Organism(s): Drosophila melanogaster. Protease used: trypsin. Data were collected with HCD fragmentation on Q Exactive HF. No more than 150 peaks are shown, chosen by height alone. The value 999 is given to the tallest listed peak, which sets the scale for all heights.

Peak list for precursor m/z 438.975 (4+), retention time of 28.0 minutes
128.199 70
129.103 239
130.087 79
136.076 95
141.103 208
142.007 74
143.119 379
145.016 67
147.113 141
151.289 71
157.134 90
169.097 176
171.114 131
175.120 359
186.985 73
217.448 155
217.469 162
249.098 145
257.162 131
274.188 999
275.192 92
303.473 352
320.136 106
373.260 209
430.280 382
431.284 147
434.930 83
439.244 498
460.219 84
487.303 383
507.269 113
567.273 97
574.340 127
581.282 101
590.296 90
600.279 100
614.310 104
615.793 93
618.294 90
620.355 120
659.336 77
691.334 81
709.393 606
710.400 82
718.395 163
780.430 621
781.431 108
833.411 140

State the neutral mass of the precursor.
1751.871 Da, from (m/z − 1.00728) × 4.

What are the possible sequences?
AVQHAIYHDGSSGGVVR
Match confidence: firm

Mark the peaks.
y(2) 274.188
y(5) 487.303
y(4) 430.280
a(2) 143.119
y(1) 175.120
y(3) 373.260
y(8) 718.395
y(4) isotope 431.284
y(9) 833.411
y(2)-17 257.162
b(2) 171.114
y(6) 574.340
b(6) 620.355
b(5) 507.269
b(11)-18^2+ 581.282
y(11)^2+ 567.273
immonium Y 136.076
y(2) isotope 275.192
y(13)^2+ 659.336